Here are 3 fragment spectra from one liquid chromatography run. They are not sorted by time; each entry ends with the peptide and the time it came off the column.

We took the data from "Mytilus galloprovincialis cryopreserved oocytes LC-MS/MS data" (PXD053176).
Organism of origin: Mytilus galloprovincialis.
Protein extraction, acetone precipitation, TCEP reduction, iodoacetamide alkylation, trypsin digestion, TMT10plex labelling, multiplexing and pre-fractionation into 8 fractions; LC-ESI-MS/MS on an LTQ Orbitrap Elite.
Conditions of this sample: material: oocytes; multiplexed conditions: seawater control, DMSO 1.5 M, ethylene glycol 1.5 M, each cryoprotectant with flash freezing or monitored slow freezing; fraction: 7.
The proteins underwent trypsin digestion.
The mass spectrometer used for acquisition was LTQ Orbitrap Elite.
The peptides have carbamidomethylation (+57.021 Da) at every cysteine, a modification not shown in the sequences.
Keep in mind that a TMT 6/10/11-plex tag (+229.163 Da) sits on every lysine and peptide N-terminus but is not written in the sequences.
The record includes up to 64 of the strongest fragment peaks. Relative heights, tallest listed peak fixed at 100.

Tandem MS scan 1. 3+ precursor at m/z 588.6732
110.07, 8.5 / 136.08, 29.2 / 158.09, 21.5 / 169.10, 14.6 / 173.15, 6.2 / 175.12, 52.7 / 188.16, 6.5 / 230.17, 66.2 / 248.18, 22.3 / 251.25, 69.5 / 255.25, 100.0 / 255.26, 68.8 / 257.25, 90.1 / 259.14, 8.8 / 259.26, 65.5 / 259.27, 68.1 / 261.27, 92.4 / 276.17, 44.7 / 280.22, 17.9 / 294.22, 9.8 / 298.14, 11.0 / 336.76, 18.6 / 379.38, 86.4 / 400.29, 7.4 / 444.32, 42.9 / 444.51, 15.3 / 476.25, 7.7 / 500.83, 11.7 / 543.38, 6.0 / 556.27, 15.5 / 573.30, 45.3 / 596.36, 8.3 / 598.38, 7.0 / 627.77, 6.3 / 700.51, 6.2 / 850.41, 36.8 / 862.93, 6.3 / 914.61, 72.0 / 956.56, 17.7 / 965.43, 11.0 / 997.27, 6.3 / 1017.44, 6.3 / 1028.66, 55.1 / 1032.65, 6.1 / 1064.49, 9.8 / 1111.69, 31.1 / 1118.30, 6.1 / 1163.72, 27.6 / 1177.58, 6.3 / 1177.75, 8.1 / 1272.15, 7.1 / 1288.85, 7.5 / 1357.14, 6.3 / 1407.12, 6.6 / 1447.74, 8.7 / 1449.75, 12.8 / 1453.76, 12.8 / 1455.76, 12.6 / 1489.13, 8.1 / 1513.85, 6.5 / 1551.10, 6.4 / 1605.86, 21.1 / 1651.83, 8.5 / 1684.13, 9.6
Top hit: KIVDNYPAETR (99%)
Peaks accounted for: 175.12 y1, 276.17 y2, 476.25 y4, 573.30 y5, 850.41 y7, 965.43 y8, 1064.49 y9, 1177.58 y10, 294.22 b1²⁺, 700.51 b2, 400.29 b3²⁺, 914.61 b4, 1028.66 b5, 596.36 b6²⁺, 158.09 y1-NH3, 259.14 y2-NH3, 556.27 y5-NH3, 298.14 internal PAE, 136.08 immonium Y, 230.17 cleaved tag
Elution time: 76.4 minutes

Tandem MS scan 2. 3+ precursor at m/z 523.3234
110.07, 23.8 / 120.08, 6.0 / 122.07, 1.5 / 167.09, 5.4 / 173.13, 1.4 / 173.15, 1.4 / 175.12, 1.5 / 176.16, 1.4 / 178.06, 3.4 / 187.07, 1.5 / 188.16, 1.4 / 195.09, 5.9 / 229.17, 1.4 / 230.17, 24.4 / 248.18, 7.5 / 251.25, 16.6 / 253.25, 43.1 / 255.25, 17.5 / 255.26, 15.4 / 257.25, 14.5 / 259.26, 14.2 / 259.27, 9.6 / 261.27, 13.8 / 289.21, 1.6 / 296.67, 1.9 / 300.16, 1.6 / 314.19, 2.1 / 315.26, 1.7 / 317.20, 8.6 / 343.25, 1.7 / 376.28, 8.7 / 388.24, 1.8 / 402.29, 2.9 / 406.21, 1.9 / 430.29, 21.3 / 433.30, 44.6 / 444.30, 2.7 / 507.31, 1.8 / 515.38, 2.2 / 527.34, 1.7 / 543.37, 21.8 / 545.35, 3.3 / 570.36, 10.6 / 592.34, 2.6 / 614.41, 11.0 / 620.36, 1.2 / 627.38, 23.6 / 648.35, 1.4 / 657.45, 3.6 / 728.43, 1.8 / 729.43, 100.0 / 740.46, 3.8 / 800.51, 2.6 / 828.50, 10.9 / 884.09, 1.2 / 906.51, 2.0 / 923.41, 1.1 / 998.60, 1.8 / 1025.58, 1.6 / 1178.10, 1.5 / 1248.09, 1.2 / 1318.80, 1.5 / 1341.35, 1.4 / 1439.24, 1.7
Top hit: SLLADVIGHGK (99%)
Peaks accounted for: 376.28 y1, 433.30 y2, 570.36 y3, 627.38 y4, 314.19 y4²⁺, 740.46 y5, 1025.58 y8, 317.20 b1, 430.29 b2, 543.37 b3, 614.41 b4, 729.43 b5, 828.50 b6, 998.60 b8, 289.21 a1, 402.29 a2, 515.38 a3, 800.51 a6, 167.09 internal GH-CO, 187.07 internal AD, 195.09 internal GH, 300.16 internal LAD, 110.07 immonium H, 230.17 cleaved tag
Elution time: 122.8 minutes

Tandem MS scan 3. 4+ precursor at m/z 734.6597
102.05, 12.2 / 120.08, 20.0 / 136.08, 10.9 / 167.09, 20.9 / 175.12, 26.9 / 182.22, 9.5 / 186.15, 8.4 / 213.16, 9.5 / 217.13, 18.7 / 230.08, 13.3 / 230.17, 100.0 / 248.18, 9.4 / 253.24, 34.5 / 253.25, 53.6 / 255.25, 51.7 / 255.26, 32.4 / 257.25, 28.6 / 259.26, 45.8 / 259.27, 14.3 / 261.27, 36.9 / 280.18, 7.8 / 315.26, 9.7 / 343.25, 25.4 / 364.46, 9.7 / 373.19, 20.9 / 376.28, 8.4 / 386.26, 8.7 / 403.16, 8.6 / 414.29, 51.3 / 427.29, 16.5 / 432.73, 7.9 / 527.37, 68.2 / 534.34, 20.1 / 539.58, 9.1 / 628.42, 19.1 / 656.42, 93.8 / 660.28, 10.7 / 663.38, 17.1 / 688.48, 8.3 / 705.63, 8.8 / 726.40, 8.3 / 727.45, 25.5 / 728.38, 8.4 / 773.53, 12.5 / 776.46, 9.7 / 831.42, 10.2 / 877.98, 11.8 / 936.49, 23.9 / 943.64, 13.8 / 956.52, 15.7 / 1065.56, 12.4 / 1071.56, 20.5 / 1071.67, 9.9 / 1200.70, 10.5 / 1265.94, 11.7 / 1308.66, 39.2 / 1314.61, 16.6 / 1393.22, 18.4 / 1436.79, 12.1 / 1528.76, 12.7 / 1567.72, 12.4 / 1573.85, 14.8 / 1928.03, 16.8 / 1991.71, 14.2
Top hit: LALEANDNISKPFQCLEFLVR (99%)
Peaks accounted for: 175.12 y1, 534.34 y4, 663.38 y5, 776.46 y6, 936.49 y7, 1308.66 y10, 343.25 b1, 414.29 b2, 527.37 b3, 656.42 b4, 727.45 b5, 956.52 b7, 1071.56 b15-H2O²⁺, 315.26 a1, 628.42 a4, 373.19 internal PFQ, 403.16 internal CLE, 102.05 immonium E, 120.08 immonium F, 230.17 cleaved tag
Elution time: 179.3 minutes